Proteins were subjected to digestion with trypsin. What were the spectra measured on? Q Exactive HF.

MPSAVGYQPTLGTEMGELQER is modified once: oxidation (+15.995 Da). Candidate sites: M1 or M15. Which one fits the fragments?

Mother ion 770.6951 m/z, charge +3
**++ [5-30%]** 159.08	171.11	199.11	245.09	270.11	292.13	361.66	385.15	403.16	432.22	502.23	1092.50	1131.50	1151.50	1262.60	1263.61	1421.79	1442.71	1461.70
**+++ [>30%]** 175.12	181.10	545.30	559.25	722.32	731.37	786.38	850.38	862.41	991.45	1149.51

It is M1, and not M15, that fits b8 at 850.38, y7 at 862.41 and y10 at 1149.51. The modified residue is M1: M[Oxidation]PSAVGYQPTLGTEMGELQER.

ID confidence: 0.99
Identified fragments: 159.08 internal SA, 171.11 internal AV, 175.12 y1, 181.10 b2-CH4SO, 199.11 internal PT, 245.09 b2, 292.13 internal YQ, 385.15 b4-H2O, 403.16 b4, 432.22 y3, 502.23 b5, 545.30 y4, 559.25 b6, 722.32 b7, 731.37 y6, 786.38 b8-CH4SO, 850.38 b8, 862.41 y7, 991.45 y8, 1092.50 y9, 1131.50 y10-H2O, 1149.51 y10, 1262.60 y11, 1263.61 y11 M+1